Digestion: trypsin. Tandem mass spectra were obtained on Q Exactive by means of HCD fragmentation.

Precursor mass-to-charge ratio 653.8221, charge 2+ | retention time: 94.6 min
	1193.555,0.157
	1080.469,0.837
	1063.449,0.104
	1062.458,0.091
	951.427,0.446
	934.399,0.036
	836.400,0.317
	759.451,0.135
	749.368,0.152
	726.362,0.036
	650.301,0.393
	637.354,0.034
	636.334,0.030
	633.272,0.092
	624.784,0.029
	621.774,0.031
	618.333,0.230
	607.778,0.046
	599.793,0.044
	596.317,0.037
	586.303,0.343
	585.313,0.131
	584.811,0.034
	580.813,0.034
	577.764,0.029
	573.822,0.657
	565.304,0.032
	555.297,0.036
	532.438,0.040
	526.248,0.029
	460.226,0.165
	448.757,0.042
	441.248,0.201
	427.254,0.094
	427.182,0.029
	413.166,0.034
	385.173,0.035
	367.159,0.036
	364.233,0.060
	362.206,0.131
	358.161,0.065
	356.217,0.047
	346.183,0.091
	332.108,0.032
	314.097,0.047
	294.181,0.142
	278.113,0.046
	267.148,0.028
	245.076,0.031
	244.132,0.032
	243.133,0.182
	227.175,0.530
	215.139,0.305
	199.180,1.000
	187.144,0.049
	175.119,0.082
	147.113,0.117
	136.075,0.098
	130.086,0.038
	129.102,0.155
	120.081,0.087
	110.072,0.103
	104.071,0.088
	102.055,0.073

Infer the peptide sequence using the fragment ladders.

The precursor sits at m/z 653.8221 with charge 2+, so the neutral mass is 1305.630 Da.

Reading the y ions from the C-terminus, with water plus a proton (19.018) as the start:
y1 175.119: +156.101 = R
y3 346.183: +171.064 = a mass that would fit G + N
y4 460.226: +114.043 = N
y5 650.301: +190.075 = W(+3.99)
y6 749.368: +99.067 = V
y7 836.400: +87.032 = S
y8 951.427: +115.027 = D
y9 1080.469: +129.042 = E
y10 1193.555: +113.086 = L/I
Difference between MH+ and the last y ion: 113.08 = L/I

b ions in order from the N-terminus, measured from a proton (1.007):
b2 227.175: +226.168 = maybe L/I + L/I
b3 356.217: +129.042 = E

What the steps support is LLEDSVW[Trp->Kynurenin]N(171.064 Da)R; they leave the rest open. Mass does not tell L from I, so L stands for either.

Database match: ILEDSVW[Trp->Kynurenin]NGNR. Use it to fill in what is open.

- GN: calculated 171.064, observed 171.064
Its calculated mass is 1305.631 Da, and the precursor gives 1305.630.

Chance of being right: 90%
Fragment assignments:
ion	m/z
imm(E)	102.06
y1	175.12
a2	199.18
LE-CO internal	215.14
b2	227.18
LE internal	243.13
ED internal	245.08
EDS-H2O internal	314.10
EDS internal	332.11
y3	346.18
b3	356.22
LED internal	358.16
y4	460.23
y5-NH3	633.27
y5	650.30
y6	749.37
y7	836.40
y8-NH3	934.40
y8	951.43
y9-H2O	1062.46
y9-NH3	1063.45
y9	1080.47
y10	1193.56